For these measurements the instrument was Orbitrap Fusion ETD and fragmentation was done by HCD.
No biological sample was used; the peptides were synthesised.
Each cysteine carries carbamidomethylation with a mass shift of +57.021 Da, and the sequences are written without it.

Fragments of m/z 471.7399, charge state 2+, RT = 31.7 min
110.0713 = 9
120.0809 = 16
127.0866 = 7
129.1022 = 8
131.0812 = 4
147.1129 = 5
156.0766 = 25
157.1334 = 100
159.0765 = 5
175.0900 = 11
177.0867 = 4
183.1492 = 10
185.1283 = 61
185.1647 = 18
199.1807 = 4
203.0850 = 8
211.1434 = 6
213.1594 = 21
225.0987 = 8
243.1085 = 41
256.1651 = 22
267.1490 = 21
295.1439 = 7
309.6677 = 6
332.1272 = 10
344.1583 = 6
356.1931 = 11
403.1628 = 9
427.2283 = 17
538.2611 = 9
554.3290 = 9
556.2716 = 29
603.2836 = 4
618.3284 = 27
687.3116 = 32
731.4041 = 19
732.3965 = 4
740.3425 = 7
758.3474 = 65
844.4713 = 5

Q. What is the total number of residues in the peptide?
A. 9 residues in total.

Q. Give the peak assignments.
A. y1 +H at 156.0766 | y2 +S at 243.1085 | y3 +L at 356.1931 | y4 +A at 427.2283 | y5 +E at 556.2716 | y6 +M at 687.3116 | y6++ at 344.1583 | y7 +A at 758.3474 | b2 +AL at 185.1283 | b3 +A at 256.1651 | y2-H2O at 225.0987 | y5-H2O at 538.2611 | y7-H2O at 740.3425 | a2 at 157.1334 | internal-AM-CO at 175.0900 | internal-AM at 203.0850 | internal-AME at 332.1272 | internal-AMEA at 403.1628 | imm. H at 110.0713

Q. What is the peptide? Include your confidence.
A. ALAMEALSH
Match confidence: 99%

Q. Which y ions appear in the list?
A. y1, y2, y3, y4, y5, y6 and y7.

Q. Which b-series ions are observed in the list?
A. b2 and b3.

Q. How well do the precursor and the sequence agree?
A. The error is +1.3 ppm, given a calculated m/z of 471.7393.

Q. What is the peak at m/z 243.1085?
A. m/z 243.1085 is labelled y2, which refers to the last 2 residues (SH), charge 1+.